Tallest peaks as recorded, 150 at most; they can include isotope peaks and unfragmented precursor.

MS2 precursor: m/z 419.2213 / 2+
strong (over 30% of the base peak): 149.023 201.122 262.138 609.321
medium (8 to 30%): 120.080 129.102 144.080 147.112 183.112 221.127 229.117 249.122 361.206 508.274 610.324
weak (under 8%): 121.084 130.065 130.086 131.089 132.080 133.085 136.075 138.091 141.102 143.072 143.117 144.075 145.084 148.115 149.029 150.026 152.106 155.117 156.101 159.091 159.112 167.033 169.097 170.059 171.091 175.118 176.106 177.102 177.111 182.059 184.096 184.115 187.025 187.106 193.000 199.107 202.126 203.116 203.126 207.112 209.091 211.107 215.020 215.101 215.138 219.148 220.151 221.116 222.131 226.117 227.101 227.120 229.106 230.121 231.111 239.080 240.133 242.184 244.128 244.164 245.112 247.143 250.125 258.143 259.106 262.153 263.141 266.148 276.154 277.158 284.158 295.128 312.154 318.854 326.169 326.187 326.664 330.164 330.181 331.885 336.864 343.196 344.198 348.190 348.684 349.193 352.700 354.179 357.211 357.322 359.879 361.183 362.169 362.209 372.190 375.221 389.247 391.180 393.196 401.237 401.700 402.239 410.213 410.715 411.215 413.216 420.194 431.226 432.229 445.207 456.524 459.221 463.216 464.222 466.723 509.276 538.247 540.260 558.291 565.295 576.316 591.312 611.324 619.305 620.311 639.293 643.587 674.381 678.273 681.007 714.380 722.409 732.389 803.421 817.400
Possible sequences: {"DLTFVDK": "99%"}
Calculated monoisotopic mass: 836.4280 Da
Error: +0.1 ppm
Order not shown by the fragments: none
Peaks accounted for: y1 (147.112) | y2 (262.138) | y3 (361.206) | y4 (508.274) | y5 (609.321) | y6 (722.409) | b2 (229.117) | b3 (330.164) | y1-18 (129.102) | y1-17 (130.086) | y2-18 (244.128) | y2-17 (245.112) | y3-18 (343.196) | y5-18 (591.312) | y6-18^2+ (352.700) | b2-18 (211.107) | b3-18 (312.154) | b4-18 (459.221) | b5-18 (558.291) | a2 (201.122) | p-18^2+ (410.213) | internal VD-28 (187.106) | internal VD (215.101) | internal LT (215.138) | internal FV-28 (219.148) | internal TF-28 (221.127) | internal TF-18 (231.111) | internal FV (247.143) | internal TF (249.122) | internal TFV-18 (330.181) | internal TFV (348.190) | internal FVD (362.169) | internal TFVD (463.216) | F immonium (120.080) | F immonium isotope (121.084) | y1-17 isotope (131.089) | y1 isotope (148.115) | a2 isotope (202.126) | internal FV-28 isotope (220.151) | internal TF-28 isotope (222.131) | b2 isotope (230.121) | internal TF isotope (250.125) | y2 isotope (263.141) | y3-18 isotope (344.198) | internal TFV isotope (349.193) | y3 isotope (362.209) | internal TFVD isotope (464.222) | y4 isotope (509.276) | y5 isotope (610.324) | y5 2nd isotope (611.324)

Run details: The biological source of the sample is Saccharomyces cerevisiae. Recorded for this sample: strain: BY4742 derivative; material: purified oligosaccharyltransferase complex; genotype: OST3 complex only (ost6 deletion, OST3 overexpression, OST4-1D4 tag); extract: tryptic peptides, EndoH deglycosylated. The sample was digested using trypsin. Tandem mass spectra were obtained on Q Exactive by means of HCD fragmentation.